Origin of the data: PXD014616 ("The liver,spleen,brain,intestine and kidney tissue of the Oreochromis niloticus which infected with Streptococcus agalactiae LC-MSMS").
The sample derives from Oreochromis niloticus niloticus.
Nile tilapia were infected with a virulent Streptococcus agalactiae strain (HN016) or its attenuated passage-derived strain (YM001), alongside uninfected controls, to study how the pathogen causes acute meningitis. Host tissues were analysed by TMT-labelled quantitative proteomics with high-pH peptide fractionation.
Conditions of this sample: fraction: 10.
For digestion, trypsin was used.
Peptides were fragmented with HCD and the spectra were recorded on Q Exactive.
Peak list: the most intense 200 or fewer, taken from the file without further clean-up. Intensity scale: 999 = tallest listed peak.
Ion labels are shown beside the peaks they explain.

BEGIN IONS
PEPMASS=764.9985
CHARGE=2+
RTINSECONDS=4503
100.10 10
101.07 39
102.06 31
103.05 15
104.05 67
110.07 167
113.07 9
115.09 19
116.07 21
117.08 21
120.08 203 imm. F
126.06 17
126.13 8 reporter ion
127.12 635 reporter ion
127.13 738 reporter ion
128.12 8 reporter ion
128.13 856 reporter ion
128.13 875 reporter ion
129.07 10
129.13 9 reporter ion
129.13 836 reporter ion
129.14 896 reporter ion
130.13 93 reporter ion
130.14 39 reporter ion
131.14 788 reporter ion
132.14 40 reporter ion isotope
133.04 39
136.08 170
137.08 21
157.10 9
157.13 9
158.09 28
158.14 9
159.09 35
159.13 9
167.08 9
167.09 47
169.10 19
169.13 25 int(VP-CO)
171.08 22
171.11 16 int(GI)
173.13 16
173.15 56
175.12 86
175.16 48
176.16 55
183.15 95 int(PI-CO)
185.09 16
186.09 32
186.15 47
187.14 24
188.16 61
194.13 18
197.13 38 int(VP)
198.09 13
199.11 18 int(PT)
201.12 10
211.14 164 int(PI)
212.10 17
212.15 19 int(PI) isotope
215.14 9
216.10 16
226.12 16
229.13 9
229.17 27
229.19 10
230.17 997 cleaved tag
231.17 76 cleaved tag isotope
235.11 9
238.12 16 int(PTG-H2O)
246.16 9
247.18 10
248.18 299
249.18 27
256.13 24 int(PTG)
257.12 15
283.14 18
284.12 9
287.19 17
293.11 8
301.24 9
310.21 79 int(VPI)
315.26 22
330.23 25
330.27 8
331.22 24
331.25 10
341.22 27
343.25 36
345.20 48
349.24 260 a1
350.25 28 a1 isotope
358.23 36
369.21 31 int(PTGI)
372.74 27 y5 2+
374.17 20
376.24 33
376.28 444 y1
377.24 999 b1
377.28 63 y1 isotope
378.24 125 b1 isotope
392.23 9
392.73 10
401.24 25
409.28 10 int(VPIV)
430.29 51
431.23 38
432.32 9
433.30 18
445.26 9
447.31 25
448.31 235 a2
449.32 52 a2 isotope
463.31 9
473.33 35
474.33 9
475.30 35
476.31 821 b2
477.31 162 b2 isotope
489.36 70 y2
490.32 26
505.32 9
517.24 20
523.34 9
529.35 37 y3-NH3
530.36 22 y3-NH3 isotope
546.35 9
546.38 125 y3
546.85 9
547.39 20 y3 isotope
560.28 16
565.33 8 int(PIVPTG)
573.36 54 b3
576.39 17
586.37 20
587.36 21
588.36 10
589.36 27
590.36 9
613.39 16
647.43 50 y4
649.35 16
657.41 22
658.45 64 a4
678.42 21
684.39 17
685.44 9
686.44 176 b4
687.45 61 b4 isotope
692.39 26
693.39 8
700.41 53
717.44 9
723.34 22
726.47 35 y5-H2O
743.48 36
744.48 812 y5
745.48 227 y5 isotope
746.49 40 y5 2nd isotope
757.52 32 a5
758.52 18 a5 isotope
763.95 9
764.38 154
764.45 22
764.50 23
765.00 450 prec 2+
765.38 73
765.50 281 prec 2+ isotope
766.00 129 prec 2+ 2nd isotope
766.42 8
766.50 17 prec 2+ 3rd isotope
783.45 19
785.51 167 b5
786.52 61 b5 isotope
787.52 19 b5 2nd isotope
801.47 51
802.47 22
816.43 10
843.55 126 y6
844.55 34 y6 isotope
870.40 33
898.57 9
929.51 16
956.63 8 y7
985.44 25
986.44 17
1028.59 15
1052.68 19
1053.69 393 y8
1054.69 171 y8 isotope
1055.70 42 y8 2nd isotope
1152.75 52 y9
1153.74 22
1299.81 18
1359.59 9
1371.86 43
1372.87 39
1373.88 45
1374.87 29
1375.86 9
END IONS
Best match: [+229.1629]-FVPIVPTGIK[+229.1629]
Est. probability: 99%
Next best: none
PTMs: a TMT 6/10/11-plex tag on the N-terminus and a TMT 6/10/11-plex tag on K10 | Theoretical neutral mass: 1527.9794 Da | Matched intensity: 80% | Bond coverage: 9 of 9 | Species: Oreochromis niloticus | Observed mass: 1527.982 Da | Stretches of unproven order: none